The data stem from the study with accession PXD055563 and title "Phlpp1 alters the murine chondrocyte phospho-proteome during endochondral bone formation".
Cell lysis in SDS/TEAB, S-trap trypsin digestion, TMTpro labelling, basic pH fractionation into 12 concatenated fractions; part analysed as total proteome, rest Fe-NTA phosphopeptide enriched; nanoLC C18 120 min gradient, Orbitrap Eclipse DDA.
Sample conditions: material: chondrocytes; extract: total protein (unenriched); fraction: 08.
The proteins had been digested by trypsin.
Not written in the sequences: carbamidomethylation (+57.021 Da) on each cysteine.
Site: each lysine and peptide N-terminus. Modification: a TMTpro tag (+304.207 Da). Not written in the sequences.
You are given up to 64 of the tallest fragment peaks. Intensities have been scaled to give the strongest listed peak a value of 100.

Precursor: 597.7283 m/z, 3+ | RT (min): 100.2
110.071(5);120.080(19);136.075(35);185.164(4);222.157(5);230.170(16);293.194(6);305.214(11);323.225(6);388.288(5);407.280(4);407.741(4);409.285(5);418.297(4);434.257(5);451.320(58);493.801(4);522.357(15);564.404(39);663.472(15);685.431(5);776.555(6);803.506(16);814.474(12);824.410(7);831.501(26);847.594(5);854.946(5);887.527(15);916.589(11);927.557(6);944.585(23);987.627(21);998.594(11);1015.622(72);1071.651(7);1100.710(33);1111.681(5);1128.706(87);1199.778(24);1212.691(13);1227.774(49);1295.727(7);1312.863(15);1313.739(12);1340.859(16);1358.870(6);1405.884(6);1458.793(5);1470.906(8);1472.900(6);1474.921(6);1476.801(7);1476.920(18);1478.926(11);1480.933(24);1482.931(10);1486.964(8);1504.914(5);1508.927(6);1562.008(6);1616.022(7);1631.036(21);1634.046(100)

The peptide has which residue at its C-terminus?
The residue is lysine (K).

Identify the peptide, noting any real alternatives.
1. RLQELALVLK 0.99

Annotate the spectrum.
305.214: intact tag; 407.741: b4-NH3++; 451.320: y1; 564.404: y2; 663.472: y3; 685.431: b3-NH3; 776.555: y4; 803.506: a4; 814.474: b4-NH3; 831.501: b4; 847.594: y5; 916.589: a5; 927.557: b5-NH3; 944.585: b5; 987.627: a6; 998.594: b6-NH3; 1015.622: b6; 1100.710: a7; 1111.681: b7-NH3; 1128.706: b7; 1199.778: y8-H2O; 1227.774: b8; 1312.863: y9-H2O; 1340.859: b9

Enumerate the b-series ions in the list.
b4, b5, b6, b7, b8 and b9.

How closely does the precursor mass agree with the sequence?
Computed m/z 597.7286, giving -0.5 ppm error.

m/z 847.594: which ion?
The peak at m/z 847.594 comes from y5, that is, the last 5 residues (ALVLK), charge 1+.